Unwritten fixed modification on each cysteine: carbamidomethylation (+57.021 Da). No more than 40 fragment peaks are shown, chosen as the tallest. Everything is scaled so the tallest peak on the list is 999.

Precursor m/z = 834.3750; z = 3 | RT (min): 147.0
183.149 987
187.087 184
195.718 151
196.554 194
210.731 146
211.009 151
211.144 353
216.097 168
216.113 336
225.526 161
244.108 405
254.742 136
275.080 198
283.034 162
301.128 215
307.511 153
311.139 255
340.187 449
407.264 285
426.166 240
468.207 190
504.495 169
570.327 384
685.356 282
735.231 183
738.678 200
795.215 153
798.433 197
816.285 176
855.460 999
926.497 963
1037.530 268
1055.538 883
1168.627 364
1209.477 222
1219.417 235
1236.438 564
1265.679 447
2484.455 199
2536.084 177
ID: GWGAEMNCDTNPLEAGLDYFIK
P(correct): 0.99
Modifications: only the fixed ones
Molecular formula: C110H161N27O36S2
Calculated monoisotopic mass: 2500.1039 Da
Precursor error: -0.3 ppm
Matched intensity: 75%
Source protein: Dimethylglycine dehydrogenase, mitochondrial (DMGDH, A0A671VKX2)
Residues: 731-752
Precursor neutral mass: 2500.103 Da
Residues whose order the peaks leave open: G1-W2, A4-N11, F20-K22
Labelled peaks: 183.149 internal PL-CO | 211.144 internal PL | 216.097 internal TN | 216.113 a(2) | 244.108 b(2) | 275.080 internal NC | 301.128 b(3) | 311.139 internal YF | 340.187 internal PLE | 407.264 y(3) | 426.166 internal DYF | 570.327 y(4) | 685.356 y(5) | 798.433 y(6) | 855.460 y(7) | 926.497 y(8) | 1037.530 y(9)-H2O | 1055.538 y(9) | 1168.627 y(10) | 1219.417 b(11)-NH3 | 1236.438 b(11) | 1265.679 y(11)

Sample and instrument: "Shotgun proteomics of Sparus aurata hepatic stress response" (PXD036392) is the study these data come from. Sample source (organism): Sparus aurata. Sample details: material: liver; trial: net handling; time: 45 days. Digestion of the proteins employed trypsin. Mass spectrometer: Q Exactive.